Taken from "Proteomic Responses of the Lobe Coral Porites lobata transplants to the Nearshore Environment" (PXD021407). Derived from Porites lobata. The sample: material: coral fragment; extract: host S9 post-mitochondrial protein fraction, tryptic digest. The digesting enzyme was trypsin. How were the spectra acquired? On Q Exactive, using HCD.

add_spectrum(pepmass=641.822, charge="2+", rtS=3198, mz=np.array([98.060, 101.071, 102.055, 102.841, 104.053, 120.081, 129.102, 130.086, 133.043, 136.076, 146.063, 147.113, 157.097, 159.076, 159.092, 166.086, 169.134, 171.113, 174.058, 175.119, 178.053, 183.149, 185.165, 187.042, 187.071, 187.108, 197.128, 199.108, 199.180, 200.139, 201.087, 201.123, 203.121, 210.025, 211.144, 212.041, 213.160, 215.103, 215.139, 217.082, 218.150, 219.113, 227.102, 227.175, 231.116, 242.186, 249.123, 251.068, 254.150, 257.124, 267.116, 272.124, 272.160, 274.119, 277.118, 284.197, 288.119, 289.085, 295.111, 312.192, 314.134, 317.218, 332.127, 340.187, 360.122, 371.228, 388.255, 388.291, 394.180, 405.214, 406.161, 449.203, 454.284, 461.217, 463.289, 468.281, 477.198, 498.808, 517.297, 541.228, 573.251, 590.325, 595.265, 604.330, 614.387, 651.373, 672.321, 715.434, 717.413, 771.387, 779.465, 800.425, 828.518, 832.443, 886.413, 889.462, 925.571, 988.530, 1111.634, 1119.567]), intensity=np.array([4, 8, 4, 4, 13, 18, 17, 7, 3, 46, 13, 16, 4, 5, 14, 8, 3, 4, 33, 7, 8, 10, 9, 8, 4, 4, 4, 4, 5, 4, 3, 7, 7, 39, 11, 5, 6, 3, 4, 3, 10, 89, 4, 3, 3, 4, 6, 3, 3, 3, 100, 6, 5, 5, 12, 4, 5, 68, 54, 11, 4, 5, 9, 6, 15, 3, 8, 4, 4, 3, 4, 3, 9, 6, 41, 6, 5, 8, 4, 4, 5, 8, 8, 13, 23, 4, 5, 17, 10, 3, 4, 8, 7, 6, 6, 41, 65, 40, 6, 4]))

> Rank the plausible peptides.
YMVGDISEAVAK (high)

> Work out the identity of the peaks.
102.06 E immonium
104.05 M immonium
129.10 y1-H2O
130.09 y1-NH3
136.08 Y immonium
147.11 y1
200.14 y2-H2O
201.12 y2-NH3
218.15 y2
267.12 a2
272.12 internal VGD
288.12 internal SEA
295.11 b2
317.22 y3
371.23 y4-NH3
388.26 y4
394.18 b3
517.30 y5
604.33 y6
717.41 y7
832.44 y8
889.46 y9
988.53 y10
1119.57 y11

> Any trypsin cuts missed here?
No missed sites.

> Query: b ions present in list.
b2 and b3.

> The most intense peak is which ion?
At m/z 267.116 the ion is a2, which denotes the first 2 residues (YM), charge 1+, minus CO.

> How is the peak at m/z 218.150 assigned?
Peak at m/z 218.150, assigned y2: the last 2 residues (AK), charge 1+.